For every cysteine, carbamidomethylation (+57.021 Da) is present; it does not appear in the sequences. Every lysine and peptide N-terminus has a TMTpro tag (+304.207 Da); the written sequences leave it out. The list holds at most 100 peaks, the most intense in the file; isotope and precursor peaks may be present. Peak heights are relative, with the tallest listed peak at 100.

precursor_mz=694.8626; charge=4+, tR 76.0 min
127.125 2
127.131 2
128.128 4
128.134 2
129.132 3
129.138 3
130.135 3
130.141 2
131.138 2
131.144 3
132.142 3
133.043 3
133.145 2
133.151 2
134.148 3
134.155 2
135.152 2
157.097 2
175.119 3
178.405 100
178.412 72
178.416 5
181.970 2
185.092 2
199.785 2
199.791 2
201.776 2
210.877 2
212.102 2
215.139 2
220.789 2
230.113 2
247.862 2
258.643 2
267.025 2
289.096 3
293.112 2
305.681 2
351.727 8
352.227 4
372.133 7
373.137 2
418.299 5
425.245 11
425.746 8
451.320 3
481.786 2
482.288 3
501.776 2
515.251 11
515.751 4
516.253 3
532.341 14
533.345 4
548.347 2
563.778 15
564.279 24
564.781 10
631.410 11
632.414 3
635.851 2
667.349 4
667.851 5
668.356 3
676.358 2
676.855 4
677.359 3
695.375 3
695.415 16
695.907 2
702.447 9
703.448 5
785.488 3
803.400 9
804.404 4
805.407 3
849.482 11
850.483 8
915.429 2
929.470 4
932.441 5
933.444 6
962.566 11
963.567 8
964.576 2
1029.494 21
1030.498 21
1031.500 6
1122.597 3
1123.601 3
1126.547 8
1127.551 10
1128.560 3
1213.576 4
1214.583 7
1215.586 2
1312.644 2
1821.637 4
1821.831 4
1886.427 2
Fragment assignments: y(1) = 175.119 | y(7) = 803.400 | y(8) = 932.441 | y(9) = 1029.494 | y(9)^2 = 515.251 | y(10) = 1126.547 | y(10)^2 = 563.778 | y(11) = 1213.576 | y(12) = 1312.644 | b(1) = 418.299 | b(2) = 532.341 | b(3) = 631.410 | b(4) = 702.447 | b(5) = 849.482 | b(6) = 962.566 | b(7) = 1122.597 | b(5)-CH4SO = 785.488 | imm C(cam) = 133.043 | reporter = 127.125 | reporter = 127.131 | reporter = 128.128 | reporter = 128.134 | reporter = 129.132 | reporter = 129.138 | reporter = 130.135 | reporter = 130.141 | reporter = 131.138 | reporter = 131.144 | reporter = 132.142 | reporter = 133.145 | reporter = 133.151 | reporter = 134.148 | reporter = 134.155 | reporter = 135.152 | y(9)^2 iso1 = 515.751 | y(9)^2 iso2 = 516.253 | b(2) iso1 = 533.345 | b(3) iso1 = 632.414 | b(4) iso1 = 703.448 | y(7) iso1 = 804.404 | y(7) iso2 = 805.407 | b(5) iso1 = 850.483 | y(8) iso1 = 933.444 | b(6) iso1 = 963.567 | b(6) iso2 = 964.576 | y(9) iso1 = 1030.498 | y(9) iso2 = 1031.500 | b(7) iso1 = 1123.601 | y(10) iso1 = 1127.551 | y(10) iso2 = 1128.560
Candidates, best first:
#1 INVAM(+15.99)ICQTLVSPPEGNQEISR: 99%
Chemical formula: C111[13C]7H199N31[15N]2O39S2
Calculated monoisotopic mass: 2775.4220 Da
Intensity explained: 43%
Bonds covered: 14 of 21
Protein match: Ceramide transfer protein (CERT1, Q9Y5P4)
Position in protein: 549-570
Organism: Homo sapiens
Precursor neutral mass: 2775.421 Da

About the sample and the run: The origin of the sample is Homo sapiens. The sample: strain: HCT116; material: cell lysate; extract: soluble fraction after 48-58 °C heat gradient; multiplexed treatments: water control, O-acetyl-ADP-ribose, ADP-ribose, nicotinamide, NAD, AMP (1 mM each). Cleaved with trypsin. The instrument in this experiment was Orbitrap Fusion Lumos; ions were fragmented by HCD.